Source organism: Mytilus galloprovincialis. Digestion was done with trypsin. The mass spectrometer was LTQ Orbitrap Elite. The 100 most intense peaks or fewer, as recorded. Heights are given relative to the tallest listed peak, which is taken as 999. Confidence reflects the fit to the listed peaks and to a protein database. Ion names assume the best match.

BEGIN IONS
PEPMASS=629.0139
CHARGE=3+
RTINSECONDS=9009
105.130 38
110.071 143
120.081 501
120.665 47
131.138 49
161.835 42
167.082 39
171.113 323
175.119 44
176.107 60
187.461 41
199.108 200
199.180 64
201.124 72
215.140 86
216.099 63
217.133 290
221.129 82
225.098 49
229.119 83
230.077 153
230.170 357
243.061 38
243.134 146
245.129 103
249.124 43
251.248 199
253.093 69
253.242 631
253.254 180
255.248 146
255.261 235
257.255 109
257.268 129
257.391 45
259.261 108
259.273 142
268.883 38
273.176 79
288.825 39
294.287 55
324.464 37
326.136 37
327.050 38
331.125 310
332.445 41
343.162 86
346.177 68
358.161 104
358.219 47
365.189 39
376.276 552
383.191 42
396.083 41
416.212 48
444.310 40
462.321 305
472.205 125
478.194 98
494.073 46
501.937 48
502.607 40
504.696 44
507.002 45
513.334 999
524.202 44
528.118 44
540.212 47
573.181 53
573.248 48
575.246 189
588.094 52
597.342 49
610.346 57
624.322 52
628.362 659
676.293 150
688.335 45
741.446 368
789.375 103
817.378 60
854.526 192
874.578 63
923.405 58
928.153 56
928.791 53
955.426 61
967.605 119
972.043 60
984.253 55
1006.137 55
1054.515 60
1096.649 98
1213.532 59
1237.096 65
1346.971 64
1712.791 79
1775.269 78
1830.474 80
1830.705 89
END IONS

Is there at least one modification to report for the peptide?
Yes, the peptide bears a TMT 6/10/11-plex tag on K14.

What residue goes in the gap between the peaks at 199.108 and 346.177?
With a residue mass of 147.068, phenylalanine (F) matches the gap of 147.069.

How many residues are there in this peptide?
It contains 14 residues.

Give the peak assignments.
376.276  y1 +K(+229.16)
513.334  y2 +H
741.446  y4 +ID
854.526  y5 +I
967.605  y6 +I
1096.649  y7 +E
199.108  b2 +TP
346.177  b3 +F
676.293  b6 +TND
789.375  b7 +I
610.346  y3-H2O
171.113  a2
331.125  TND internal
343.162  NDI internal
358.161  DIE internal
472.205  NDIE internal
478.194  FTND internal
575.246  PFTND internal
110.071  imm(H)
120.081  imm(F)
230.170  cleaved tag
131.138  reporter ion

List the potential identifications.
TPFTNDIEIIIDHK(+229.16)
Match probability: 99%

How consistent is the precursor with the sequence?
The m/z calculates to 629.0138, so the error is +0.2 ppm.

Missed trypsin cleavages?
None were missed.

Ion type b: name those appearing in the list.
b2, b3, b6 and b7.